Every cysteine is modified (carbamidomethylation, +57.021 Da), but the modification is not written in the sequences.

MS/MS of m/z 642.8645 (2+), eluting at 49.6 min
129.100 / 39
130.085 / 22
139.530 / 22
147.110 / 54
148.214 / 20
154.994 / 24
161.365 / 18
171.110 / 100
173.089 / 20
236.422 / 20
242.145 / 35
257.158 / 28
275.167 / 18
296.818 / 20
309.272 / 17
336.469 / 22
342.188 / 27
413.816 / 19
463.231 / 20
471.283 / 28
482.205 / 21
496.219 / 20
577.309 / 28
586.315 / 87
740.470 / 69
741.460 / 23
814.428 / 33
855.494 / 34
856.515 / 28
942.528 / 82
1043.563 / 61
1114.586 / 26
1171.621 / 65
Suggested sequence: IGATSDLRPVQK
Confidence: firm, 99%
Alternatives: none found
Modifications: none
Calculated mass: 1283.7197 Da
Error: -4.1 ppm
Explained intensity: 70%
Cleavages seen: 9 of 11
Measured neutral mass: 1283.714 Da
Residues the ladder does not order: L7-R8, P9-V10
Interpreted peaks:
b2: 171.110
y11^2+: 586.315
y8: 942.528
y6: 740.470
y11: 1171.621
y9: 1043.563
y1: 147.110
y1-18: 129.100
b3: 242.145
y7: 855.494
b8: 814.428
y4: 471.283
y2-18: 257.158
y11-18^2+: 577.309
y1-17: 130.085
internal-AT: 173.089
y2: 275.167

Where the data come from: Proteolysis: trypsin. Spectra were recorded on Orbitrap Exploris 480 using HCD fragmentation.